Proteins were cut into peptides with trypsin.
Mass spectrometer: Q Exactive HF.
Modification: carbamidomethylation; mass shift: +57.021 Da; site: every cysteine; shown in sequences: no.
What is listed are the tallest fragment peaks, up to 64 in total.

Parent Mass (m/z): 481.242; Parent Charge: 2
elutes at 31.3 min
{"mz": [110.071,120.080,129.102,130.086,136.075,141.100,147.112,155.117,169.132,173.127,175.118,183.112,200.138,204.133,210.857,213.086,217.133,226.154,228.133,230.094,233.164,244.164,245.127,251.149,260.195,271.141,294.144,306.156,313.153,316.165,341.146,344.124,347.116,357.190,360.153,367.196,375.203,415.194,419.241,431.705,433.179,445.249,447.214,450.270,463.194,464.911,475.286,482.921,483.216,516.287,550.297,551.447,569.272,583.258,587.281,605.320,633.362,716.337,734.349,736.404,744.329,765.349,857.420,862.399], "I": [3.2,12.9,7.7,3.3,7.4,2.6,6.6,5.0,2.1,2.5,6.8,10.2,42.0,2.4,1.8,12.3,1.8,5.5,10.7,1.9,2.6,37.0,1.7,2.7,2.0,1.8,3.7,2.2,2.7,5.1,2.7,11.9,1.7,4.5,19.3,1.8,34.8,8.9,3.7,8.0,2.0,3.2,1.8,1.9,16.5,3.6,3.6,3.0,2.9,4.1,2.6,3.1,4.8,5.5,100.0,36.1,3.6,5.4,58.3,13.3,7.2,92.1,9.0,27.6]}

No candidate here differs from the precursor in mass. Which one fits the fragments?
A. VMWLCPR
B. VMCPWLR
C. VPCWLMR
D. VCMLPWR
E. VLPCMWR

Option: C; peptide: VPCWLMR. Matched fragment ions of the b and y series: 3 for A, 3 for B, 7 for C, 3 for D and 3 for E.

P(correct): 0.99
Matched peaks:
a2	169.132
y1	175.118
y2	306.156
y3	419.241
y6++	431.705
y4	605.320
y5	765.349
y6	862.399